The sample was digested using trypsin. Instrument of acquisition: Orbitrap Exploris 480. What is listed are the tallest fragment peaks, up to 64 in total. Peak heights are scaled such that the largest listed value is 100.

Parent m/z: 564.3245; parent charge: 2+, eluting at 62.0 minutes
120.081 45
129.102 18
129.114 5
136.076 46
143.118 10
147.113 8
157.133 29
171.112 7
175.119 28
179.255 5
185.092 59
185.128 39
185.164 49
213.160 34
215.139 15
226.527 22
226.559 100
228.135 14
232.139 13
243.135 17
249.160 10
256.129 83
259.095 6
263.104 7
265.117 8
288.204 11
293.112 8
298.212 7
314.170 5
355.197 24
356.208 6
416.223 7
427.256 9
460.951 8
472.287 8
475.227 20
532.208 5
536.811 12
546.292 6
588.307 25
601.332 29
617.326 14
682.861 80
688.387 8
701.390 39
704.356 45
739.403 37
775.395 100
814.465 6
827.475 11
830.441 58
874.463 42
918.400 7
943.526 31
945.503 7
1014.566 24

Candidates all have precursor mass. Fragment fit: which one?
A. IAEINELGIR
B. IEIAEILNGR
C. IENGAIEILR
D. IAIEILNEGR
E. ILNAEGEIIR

It's D: IAIEILNEGR. Per candidate, the matched b and y ions number 9 for A, 6 for B, 4 for C, 11 for D and 3 for E.

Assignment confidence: 99%
Annotated peaks:
830.441 y7+
185.128 b2+
701.390 y6+
943.526 y8+
157.133 a2+
175.119 y1+
588.307 y5+
1014.566 y9+
475.227 y4+
232.139 y2+
427.256 b4+
298.212 b3+
314.170 AIE internal
129.114 imm R